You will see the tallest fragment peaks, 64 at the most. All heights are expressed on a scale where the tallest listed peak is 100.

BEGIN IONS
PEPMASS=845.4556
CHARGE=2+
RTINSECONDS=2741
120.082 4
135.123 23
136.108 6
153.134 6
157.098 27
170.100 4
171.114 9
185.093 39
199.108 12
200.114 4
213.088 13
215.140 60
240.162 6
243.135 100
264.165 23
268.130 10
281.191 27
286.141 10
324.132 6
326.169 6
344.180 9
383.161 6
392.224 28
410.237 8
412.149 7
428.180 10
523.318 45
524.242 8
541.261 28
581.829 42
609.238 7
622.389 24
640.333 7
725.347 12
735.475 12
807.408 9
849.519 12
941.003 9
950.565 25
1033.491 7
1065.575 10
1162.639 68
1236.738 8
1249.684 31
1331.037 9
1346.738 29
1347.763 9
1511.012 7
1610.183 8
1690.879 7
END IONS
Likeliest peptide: LETPSPDTNLVLEQK(+6)
Probability correct: 0.99
Formula: C67[13C]6H122N18O27; Error: +2.3 ppm; Intensity explained: 85%; Cleavages seen: 13 of 14; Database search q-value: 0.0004; Protein's organism: Mus musculus; Precursor neutral mass: 1688.897 Da; Stretches of unproven order: L1-E2
Peak labels:
  153.134 y1
  281.191 y2
  410.237 y3
  523.318 y4
  622.389 y5
  735.475 y6
  849.519 y7
  950.565 y8
  1065.575 y9
  1162.639 y10
  581.829 y10^2
  1249.684 y11
  1346.738 y12
  243.135 b2
  344.180 b3
  135.123 y1-18
  136.108 y1-17
  264.165 y2-17
  392.224 y3-18
  326.169 b3-18
  215.140 a2
  157.098 PS-28 internal
  171.114 TP-28 internal
  185.093 PS internal
  199.108 TP internal
  213.088 PD internal
  268.130 TPS-18 internal
  286.141 TPS internal
  428.180 PDTN internal
  541.261 PDTNL internal
  640.333 PDTNLV internal
  200.114 TP internal M+1

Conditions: The sample material stems from Mus musculus. Cleaved with trypsin. Frag. method: HCD.